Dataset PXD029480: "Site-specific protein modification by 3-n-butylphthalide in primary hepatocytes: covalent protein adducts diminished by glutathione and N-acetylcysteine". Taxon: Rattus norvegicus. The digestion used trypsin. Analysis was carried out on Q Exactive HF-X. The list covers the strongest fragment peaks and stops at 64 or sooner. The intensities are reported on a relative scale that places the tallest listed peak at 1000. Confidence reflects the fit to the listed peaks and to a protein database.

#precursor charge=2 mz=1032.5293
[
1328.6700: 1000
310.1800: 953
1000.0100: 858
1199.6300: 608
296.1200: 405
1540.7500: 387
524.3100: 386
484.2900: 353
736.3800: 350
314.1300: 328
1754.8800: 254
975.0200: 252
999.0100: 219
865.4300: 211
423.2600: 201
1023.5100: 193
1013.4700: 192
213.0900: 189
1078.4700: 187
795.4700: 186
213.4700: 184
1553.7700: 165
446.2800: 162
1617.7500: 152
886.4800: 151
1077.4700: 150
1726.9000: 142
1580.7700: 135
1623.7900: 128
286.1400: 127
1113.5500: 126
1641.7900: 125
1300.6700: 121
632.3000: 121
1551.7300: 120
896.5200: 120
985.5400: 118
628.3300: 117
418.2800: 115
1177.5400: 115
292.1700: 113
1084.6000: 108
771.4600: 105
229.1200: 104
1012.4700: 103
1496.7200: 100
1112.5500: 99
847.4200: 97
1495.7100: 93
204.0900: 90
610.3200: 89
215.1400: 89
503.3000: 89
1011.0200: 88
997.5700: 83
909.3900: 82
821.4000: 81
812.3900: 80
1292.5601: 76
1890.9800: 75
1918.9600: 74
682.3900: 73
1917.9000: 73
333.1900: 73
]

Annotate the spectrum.
310.1800 is y2, 423.2600 is y3, 524.3100 is y4, 736.3800 is y6, 865.4300 is y7, 1580.7700 is y14, 975.0200 is y17^2+, 229.1200 is b2, 484.2900 is b4, 682.3900 is b6, 795.4700 is b7, 896.5200 is b8, 997.5700 is b9, 1084.6000 is b10, 1199.6300 is b11, 1328.6700 is b12, 1540.7500 is b14, 1641.7900 is b15, 821.4000 is b15^2+, 1754.8800 is b16, 847.4200 is y7-H2O, 1623.7900 is b15-H2O, 812.3900 is b15-H2O^2+, 1300.6700 is a12, 1023.5100 is precursor-H2O^2+, 215.1400 is internal TI

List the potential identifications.
DLVRPTITTSDEPDTLYK [0.99]

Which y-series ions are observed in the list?
y2, y3, y4, y6, y7, y14 and y17.

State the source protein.
Small ribosomal subunit protein uS10m (rCG_43664, A6JIK8), residues 16 to 33; it is shared, with other genes numbering 1.

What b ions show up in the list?
b2, b4, b6, b7, b8, b9, b10, b11, b12, b14, b15 and b16.